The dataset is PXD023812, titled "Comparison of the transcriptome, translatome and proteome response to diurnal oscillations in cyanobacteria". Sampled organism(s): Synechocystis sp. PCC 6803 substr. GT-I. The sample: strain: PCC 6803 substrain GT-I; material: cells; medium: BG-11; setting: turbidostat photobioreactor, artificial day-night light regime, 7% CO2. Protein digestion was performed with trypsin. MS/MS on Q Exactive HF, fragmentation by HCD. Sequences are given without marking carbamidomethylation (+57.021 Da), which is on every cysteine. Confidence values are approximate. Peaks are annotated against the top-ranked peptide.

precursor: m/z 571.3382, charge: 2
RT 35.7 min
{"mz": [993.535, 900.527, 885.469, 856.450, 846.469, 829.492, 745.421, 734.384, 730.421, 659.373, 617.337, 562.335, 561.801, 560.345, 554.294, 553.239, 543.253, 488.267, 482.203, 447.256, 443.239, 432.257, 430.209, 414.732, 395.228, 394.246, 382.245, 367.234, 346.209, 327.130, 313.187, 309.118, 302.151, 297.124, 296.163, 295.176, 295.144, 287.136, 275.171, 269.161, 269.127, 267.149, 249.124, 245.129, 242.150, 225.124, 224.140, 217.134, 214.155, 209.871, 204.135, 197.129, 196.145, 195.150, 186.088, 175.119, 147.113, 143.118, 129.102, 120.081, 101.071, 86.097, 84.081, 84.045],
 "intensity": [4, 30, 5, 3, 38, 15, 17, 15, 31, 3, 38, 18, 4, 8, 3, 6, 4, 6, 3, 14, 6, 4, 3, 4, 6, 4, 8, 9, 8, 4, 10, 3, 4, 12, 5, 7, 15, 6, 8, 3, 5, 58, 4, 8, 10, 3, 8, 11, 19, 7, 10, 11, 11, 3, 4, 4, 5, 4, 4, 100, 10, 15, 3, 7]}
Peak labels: y1 at 175.119, y4 at 432.257, y6 at 617.337, y7 at 730.421, y8 at 829.492, y9 at 900.527, b2 at 242.150, b3 at 313.187, b2-18 at 224.140, b2-17 at 225.124, b3-18 at 295.176, b3-17 at 296.163, b4-18 at 394.246, b4-17 at 395.228, a1 at 101.071, a2 at 214.155, parent-18(2+) at 562.335, int GQT-18 at 269.127, int GQT at 287.136, immonium Q-17 at 84.045, immonium L/I at 86.097
Interpretation: QLAVIGQTVGR
Conf.: 0.99
Elemental formula: C49H88N16O15
Precursor mass error: +0.3 ppm
Matched intensity: 36%
Cleavages seen: 6 of 10
Protein: Carboxysome formation protein (ccmA, P72864)
Measured neutral mass: 1140.662 Da
Residues the ladder does not order: Q1-L2, G6-Q7, T8-G10